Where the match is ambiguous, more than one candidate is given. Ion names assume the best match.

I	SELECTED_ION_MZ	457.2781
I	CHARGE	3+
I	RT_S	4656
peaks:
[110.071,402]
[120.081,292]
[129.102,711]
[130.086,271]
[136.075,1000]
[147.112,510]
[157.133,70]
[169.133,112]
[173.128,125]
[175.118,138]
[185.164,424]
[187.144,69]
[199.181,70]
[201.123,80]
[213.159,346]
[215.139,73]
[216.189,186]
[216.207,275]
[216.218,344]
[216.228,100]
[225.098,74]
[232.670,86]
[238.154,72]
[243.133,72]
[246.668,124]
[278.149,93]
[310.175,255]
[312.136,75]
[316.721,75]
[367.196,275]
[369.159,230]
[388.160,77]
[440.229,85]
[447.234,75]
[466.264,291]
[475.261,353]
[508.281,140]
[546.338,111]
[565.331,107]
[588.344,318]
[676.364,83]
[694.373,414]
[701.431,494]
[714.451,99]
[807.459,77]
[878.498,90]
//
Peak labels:
m/z 136.075: immonium Y
m/z 129.102: y1-H2O+
m/z 147.112: y1+
m/z 694.373: y6+
m/z 110.071: immonium H
m/z 466.264: y4+
m/z 367.196: y3+
m/z 130.086: y1-NH3+
m/z 310.175: y2+
m/z 508.281: y9++
m/z 246.668: b4++
m/z 169.133: b3-H2O++
m/z 546.338: b5-NH3+
m/z 565.331: y5+
m/z 878.498: y8+
m/z 676.364: y6-H2O+
m/z 807.459: y7+
m/z 215.139: internal-IE-CO
m/z 238.154: b4-NH3++
m/z 243.133: internal-IE
Best hit: KLLHAIEVVGYK
Chance of being right: 99%
Chemical formula: C65H108N16O16; Monoisotopic mass: 1368.8129 Da; Mass error: -0.3 ppm; Intensity explained: 53%; Bonds covered: 9 of 11; Neutral mass: 1368.812 Da; Termini: one end was not made by the enzyme; Order not fixed by the main ion series: K1-L3

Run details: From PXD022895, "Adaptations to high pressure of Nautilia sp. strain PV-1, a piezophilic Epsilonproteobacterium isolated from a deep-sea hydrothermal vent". Sampled organism(s): Nautilia sp. PV-1. The study examines how hydrostatic pressure affects protein expression in a piezophilic, thermophilic, chemolithoautotrophic deep-sea vent bacterium. Cells were grown in a high-pressure continuous culture at high pressure (20 MPa) and low pressure, and in low-pressure batch culture, and compared by label-free spectral-counting proteomics with two biological and two technical replicates. The sample: strain: PV-1; material: cells; genome: NZ_CP026530. enzyme=trypsin. Measured on Q Exactive HF.